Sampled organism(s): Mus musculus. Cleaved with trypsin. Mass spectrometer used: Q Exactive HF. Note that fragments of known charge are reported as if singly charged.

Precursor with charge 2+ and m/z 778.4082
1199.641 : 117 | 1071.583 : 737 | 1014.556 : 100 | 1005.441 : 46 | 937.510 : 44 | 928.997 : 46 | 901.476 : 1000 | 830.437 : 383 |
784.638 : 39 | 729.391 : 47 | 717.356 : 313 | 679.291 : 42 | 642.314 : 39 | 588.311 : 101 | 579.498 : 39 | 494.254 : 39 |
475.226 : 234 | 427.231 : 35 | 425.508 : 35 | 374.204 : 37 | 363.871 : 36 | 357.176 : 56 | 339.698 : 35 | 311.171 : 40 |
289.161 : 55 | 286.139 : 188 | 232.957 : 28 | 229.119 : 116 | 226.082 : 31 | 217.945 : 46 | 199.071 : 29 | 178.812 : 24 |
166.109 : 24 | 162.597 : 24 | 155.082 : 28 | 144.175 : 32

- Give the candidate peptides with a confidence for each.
  LDGAQGLALEIGENR
Estimated probability: 99%

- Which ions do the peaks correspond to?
  229.119 = b2, 286.139 = b3, 289.161 = y2, 357.176 = b4, 475.226 = y4, 588.311 = y5, 717.356 = y6, 830.437 = y7, 901.476 = y8, 1014.556 = y9, 1071.583 = y10, 1199.641 = y11

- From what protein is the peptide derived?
  PIH1 domain-containing protein 1 (Pih1d1, Q9CQJ2), residues 229 to 243.

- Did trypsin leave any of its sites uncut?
  It has none.